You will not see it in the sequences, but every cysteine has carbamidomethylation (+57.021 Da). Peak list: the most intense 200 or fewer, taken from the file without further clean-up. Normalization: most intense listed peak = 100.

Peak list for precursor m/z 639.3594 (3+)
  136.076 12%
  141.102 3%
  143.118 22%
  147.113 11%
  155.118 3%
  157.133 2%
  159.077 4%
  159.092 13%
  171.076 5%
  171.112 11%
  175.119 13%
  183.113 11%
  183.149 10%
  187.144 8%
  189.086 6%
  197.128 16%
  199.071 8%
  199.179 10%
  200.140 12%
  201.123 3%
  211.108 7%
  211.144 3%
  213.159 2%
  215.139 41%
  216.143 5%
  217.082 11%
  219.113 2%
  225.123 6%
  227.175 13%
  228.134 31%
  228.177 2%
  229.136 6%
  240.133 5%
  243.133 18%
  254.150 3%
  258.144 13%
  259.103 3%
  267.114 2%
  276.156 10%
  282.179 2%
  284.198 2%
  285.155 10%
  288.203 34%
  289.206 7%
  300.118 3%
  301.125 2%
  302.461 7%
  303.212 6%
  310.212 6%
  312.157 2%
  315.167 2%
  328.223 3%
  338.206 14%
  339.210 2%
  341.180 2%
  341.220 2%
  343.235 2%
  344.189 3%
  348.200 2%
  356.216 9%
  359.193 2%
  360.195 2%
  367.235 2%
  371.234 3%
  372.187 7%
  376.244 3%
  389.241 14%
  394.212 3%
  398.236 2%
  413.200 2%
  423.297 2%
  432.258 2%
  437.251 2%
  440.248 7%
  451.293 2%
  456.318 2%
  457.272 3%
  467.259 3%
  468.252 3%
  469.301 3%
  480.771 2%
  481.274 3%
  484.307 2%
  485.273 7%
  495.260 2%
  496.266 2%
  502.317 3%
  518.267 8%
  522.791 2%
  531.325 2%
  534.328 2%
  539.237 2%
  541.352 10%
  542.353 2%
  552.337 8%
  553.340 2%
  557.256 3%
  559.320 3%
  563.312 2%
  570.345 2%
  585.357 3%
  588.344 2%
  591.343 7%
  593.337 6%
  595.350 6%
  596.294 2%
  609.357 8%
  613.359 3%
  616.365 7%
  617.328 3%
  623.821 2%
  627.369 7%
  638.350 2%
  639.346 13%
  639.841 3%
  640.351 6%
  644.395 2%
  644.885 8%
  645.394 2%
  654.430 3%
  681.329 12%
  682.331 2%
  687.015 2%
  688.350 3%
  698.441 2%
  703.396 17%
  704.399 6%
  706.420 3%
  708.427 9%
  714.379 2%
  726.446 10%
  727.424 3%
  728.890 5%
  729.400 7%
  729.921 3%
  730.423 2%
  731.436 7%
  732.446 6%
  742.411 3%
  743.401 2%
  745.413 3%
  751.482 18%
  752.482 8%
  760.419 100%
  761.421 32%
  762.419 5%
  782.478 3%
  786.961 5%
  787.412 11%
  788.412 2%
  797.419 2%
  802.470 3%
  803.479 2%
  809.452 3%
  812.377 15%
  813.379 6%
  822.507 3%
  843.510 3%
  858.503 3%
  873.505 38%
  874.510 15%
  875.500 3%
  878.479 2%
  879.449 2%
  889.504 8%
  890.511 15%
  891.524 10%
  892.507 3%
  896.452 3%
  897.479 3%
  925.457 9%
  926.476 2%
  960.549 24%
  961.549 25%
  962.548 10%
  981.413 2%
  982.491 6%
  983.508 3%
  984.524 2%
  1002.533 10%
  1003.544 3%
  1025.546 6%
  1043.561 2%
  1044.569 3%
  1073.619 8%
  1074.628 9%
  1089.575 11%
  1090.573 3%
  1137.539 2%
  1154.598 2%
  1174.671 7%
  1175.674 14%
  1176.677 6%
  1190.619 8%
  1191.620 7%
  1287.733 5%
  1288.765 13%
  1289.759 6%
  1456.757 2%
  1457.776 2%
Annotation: y(1) at 147.113; a(2) at 215.139; a(2)+i at 216.143; b(2)-H2O at 225.123; b(2) at 243.133; y(2)-H2O at 258.144; int(GSN) at 259.103; y(2) at 276.156; int(SNL) at 315.167; a(3) at 328.223; b(3)-H2O at 338.206; b(3)-H2O+i at 339.210; b(3) at 356.216; int(TGVT) at 359.193; y(3)-H2O at 371.234; int(LGSN) at 372.187; y(3) at 389.241; y(8)^2 at 437.251; b(4)-H2O at 451.293; b(4) at 469.301; y(4)-H2O at 484.307; y(4) at 502.317; a(5) at 542.353; b(5)-H2O at 552.337; b(5)-H2O+i at 553.340; b(5) at 570.345; b(6)-H2O at 609.357; y(5) at 616.365; b(6) at 627.369; a(7) at 698.441; y(6) at 703.396; y(6)+i at 704.399; b(7)-H2O at 708.427; b(7) at 726.446; y(7)-H2O at 742.411; y(7)-NH3 at 743.401; y(7) at 760.419; y(7)+i at 761.421; y(7)+2i at 762.419; y(8) at 873.505; y(8)+i at 874.510; y(9)-H2O at 984.524; y(9) at 1002.533; y(9)+i at 1003.544; b(10)-H2O at 1025.546; b(10) at 1043.561; y(10) at 1089.575; y(10)+i at 1090.573; y(11) at 1190.619; y(11)+i at 1191.620
Proposed peptide: EILLTGVTSELGSNLLEK
Probability: 0.99
PTMs: none
Matched intensity: 37%
Cleavages seen: 16 of 17
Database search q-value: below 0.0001
Looks chimeric with: INLNGILTIASASLVEKR (3+, m/z 638.05): y(1) at 175.119; b(2) at 228.134; y(2) at 303.212; b(3) at 341.220; y(3) at 432.258; y(4) at 531.325; y(6) at 731.436; y(8) at 889.504; y(9) at 960.549; y(11) at 1174.671

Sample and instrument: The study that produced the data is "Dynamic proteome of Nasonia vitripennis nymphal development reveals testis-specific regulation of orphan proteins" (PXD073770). Sample: Nasonia vitripennis. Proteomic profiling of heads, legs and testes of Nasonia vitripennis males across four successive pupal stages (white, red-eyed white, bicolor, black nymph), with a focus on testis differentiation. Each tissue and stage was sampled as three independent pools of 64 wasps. Protein digestion was performed with trypsin. Instrument of acquisition: Q Exactive HF.